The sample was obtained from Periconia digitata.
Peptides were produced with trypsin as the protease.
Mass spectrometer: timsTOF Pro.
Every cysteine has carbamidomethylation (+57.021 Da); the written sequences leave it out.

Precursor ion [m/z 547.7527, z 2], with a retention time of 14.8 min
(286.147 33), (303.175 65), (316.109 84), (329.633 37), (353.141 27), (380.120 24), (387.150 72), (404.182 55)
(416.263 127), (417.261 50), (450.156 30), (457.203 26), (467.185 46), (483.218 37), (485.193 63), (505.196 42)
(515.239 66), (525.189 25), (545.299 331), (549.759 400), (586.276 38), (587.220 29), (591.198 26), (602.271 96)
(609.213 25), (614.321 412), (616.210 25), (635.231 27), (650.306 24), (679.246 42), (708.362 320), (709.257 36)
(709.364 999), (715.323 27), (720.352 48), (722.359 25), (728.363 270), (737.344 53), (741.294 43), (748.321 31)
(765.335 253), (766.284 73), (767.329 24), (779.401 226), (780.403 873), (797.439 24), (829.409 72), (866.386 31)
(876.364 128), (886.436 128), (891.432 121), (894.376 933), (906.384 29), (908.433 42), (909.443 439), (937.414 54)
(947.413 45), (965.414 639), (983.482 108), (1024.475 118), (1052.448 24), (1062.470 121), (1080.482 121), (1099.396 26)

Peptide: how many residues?
Number of residues: 10.

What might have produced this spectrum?
ADEAYEIGAR
Conf.: very high, 99%

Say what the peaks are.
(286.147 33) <y3-NH3>, (303.175 65) <y3>, (316.109 84) <b3>, (329.633 37) <?>, (353.141 27) <?>, (380.120 24) <?>, (387.150 72) <b4>, (404.182 55) <?>
(416.263 127) <y4>, (417.261 50) <?>, (450.156 30) <?>, (457.203 26) <?>, (467.185 46) <?>, (483.218 37) <?>, (485.193 63) <?>, (505.196 42) <?>
(515.239 66) <?>, (525.189 25) <?>, (545.299 331) <y5>, (549.759 400) <?>, (586.276 38) <?>, (587.220 29) <?>, (591.198 26) <?>, (602.271 96) <?>
(609.213 25) <?>, (614.321 412) <?>, (616.210 25) <?>, (635.231 27) <?>, (650.306 24) <?>, (679.246 42) <b6>, (708.362 320) <y6>, (709.257 36) <?>
(709.364 999) <?>, (715.323 27) <?>, (720.352 48) <?>, (722.359 25) <?>, (728.363 270) <?>, (737.344 53) <?>, (741.294 43) <?>, (748.321 31) <?>
(765.335 253) <?>, (766.284 73) <?>, (767.329 24) <?>, (779.401 226) <y7>, (780.403 873) <?>, (797.439 24) <?>, (829.409 72) <?>, (866.386 31) <?>
(876.364 128) <?>, (886.436 128) <?>, (891.432 121) <y8-NH3>, (894.376 933) <?>, (906.384 29) <?>, (908.433 42) <y8>, (909.443 439) <?>, (937.414 54) <?>
(947.413 45) <?>, (965.414 639) <?>, (983.482 108) <?>, (1024.475 118) <?>, (1052.448 24) <?>, (1062.470 121) <?>, (1080.482 121) <?>, (1099.396 26) <?>